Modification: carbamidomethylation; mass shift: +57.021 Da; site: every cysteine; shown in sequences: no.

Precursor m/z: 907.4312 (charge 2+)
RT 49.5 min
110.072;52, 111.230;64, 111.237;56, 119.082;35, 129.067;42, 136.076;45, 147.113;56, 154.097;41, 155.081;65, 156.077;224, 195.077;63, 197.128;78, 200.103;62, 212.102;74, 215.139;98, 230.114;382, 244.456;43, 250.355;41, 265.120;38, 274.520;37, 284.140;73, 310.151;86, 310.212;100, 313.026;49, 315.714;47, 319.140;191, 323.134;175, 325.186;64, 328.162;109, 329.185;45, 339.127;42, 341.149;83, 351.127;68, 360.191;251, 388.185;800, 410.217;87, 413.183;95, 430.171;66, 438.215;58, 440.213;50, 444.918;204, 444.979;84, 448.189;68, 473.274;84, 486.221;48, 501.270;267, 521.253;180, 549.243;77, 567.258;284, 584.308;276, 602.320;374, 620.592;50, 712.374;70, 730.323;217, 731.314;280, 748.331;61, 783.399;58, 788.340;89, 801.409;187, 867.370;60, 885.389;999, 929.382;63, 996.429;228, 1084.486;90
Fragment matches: 110.072 [immonium H], 136.076 [immonium Y], 155.081 [internal PG], 156.077 [y1], 197.128 [internal LT-H2O], 200.103 [internal QA], 212.102 [internal TQ-H2O], 215.139 [internal LT], 230.114 [internal TQ], 284.140 [internal PW], 319.140 [y2], 328.162 [internal QAQ], 360.191 [a3], 388.185 [b3], 413.183 [internal PWE], 430.171 [y3-H2O], 438.215 [internal PGPW], 448.189 [y3], 473.274 [a4], 501.270 [b4], 567.258 [internal PGPWE], 584.308 [b5-H2O], 602.320 [b5], 712.374 [b6-H2O], 730.323 [internal PGPWEY], 731.314 [y5], 783.399 [b7-H2O], 788.340 [y6], 801.409 [b7], 867.370 [y7-H2O], 885.389 [y7], 996.429 [y8-NH3], 1084.486 [y9]
Best match: (pyro)-QYLLTQAQPGPWEYH
Chance of being right: 99%
Mods: cyclisation to pyroglutamate on the N-terminus
Chemical formula: C86H116N20O24
Theoretical neutral mass: 1812.8471 Da
Taxon: Homo sapiens
Precursor neutral mass: 1812.848 Da
Stretches of unproven order: Q1-L3, P11-W12

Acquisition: Sampled organism(s): Homo sapiens. Precursor fragmentation: HCD.